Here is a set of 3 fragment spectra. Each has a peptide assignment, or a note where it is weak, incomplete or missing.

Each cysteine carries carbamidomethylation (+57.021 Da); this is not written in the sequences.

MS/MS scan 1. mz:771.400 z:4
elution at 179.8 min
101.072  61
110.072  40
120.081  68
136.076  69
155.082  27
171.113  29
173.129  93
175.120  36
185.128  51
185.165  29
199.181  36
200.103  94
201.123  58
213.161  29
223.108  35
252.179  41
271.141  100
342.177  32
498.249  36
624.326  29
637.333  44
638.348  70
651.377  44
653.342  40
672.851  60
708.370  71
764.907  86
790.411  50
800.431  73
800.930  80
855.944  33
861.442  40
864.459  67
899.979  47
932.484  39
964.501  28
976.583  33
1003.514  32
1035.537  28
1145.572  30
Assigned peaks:
  175.120 y1
  653.342 y6
  790.411 y7
  861.442 y8
  932.484 y9
  1003.514 y10
  637.333 y13++
  672.851 y14++
  708.370 y15++
  764.907 y16++
  800.431 y17++
  864.459 y18++
  899.979 y19++
  964.501 y20++
  1035.537 y22++
  200.103 b3
  271.141 b4
  855.944 y18-NH3++
  101.072 a2
  171.113 int VA
  173.129 int TV-CO
  185.128 int AL
  201.123 int TV
  342.177 int AAAQ
  110.072 H immonium
  800.930 y17++ isotope
Match: GAAAQGQTQTVAAQ[+0.9840]AQALAAQAAAAAHAAQAHR, 0.60 / GAAAQGQTQTVAAQAQALAAQAAAAAHAAQAHR at M+1, 0.35
The extra dalton could be deamidation or an isotope peak.
Source protein: Phosphatidylinositol 4-kinase type 2-alpha (PI4K2A, Q9BTU6) | Neutral mass: 3081.571 Da

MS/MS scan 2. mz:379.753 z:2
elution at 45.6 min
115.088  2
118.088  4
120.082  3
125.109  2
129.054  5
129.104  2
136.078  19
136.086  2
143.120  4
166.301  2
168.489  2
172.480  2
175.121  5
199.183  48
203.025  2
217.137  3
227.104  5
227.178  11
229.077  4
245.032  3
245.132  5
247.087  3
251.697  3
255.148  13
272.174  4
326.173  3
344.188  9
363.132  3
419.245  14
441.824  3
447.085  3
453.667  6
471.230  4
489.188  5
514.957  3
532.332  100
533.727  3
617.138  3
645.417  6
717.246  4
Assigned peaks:
  175.121 y1
  272.174 y2
  419.245 y3
  532.332 y4
  645.417 y5
  227.178 b2
  255.148 y2-NH3
  199.183 a2
  217.137 int FP-CO
  245.132 int FP
  120.082 F immonium
Match: LILFPR, 0.50 / LLLFPR, 0.50
The sequence fits with Ile and with Leu.
Neutral mass: 757.491 Da

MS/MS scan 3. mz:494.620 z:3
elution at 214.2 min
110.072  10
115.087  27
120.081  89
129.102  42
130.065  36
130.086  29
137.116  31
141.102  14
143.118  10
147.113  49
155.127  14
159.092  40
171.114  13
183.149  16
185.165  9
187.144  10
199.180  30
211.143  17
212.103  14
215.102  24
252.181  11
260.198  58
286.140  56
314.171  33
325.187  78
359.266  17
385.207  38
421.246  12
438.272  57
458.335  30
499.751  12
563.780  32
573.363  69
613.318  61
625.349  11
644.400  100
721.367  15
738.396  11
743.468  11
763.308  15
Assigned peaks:
  147.113 y1
  260.198 y2
  359.266 y3
  458.335 y4
  573.363 y5
  644.400 y6
  743.468 y7
  212.103 b2
  325.187 b3
  438.272 b4
  738.396 b6
  129.102 y1-H2O
  130.086 y1-NH3
  421.246 b4-NH3
  721.367 b6-NH3
  143.118 int VA-CO
  171.114 int VA
  183.149 int PI-CO
  211.143 int PI
  215.102 int DV
  286.140 int VAD
  314.171 int DVV
  385.207 int VADV
  159.092 W immonium
Match: NPILWNVADVVIK at M+1, 0.50 / NPILWN[+0.9840]VADVVIK, 0.40
The extra dalton could be deamidation or an isotope peak.
Source protein: Dolichyl-diphosphooligosaccharide--protein glycosyltransferase subunit 2 (RPN2, P04844) | Neutral mass: 1480.838 Da (M+1 peak)

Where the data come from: This sample is of Homo sapiens origin. Digested with trypsin. MS2 fragmentation method: HCD.